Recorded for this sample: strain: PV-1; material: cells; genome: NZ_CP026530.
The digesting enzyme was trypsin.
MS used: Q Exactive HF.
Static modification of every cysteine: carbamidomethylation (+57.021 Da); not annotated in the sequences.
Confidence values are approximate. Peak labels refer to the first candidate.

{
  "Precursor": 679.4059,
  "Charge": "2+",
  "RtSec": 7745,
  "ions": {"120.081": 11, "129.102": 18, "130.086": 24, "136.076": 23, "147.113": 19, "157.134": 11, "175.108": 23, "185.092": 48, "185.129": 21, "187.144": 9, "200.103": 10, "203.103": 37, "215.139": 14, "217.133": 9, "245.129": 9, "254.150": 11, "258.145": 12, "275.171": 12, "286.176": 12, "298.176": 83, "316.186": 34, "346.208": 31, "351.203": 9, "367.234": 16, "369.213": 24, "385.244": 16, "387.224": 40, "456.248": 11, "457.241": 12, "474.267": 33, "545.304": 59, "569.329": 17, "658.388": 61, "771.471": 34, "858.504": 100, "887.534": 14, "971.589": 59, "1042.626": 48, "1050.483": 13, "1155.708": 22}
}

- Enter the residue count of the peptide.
  Peptide length = 13 residues.

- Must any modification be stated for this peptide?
  No reportable modification.

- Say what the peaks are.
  {"147.113": "y1", "275.171": "y2", "346.208": "y3", "474.267": "y4", "545.304": "y5", "658.388": "y6", "771.471": "y7", "858.504": "y8", "971.589": "y9", "1042.626": "y10", "1155.708": "y11", "203.103": "b2", "316.186": "b3", "387.224": "b4", "129.102": "y1-H2O", "130.086": "y1-NH3", "258.145": "y2-NH3", "457.241": "y4-NH3", "185.092": "b2-H2O", "298.176": "b3-H2O", "369.213": "b4-H2O", "569.329": "b6-H2O", "175.108": "a2", "157.134": "int(LA-CO)", "185.129": "int(LA)", "187.144": "int(TL-CO)", "200.103": "int(AQ)", "215.139": "int(TL)", "286.176": "int(TLA)", "385.244": "int(LALS)"}

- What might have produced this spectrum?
    TTLALSIIAQAQK [99%]

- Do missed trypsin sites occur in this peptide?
  The peptide contains none.

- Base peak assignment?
  Peak at m/z 858.504, assigned y8: the last 8 residues (SIIAQAQK), charge 1+.

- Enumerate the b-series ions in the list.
  b2, b3 and b4.

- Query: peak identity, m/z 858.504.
  The peak at m/z 858.504 is assigned to y8, which represents the last 8 residues (SIIAQAQK), charge 1+.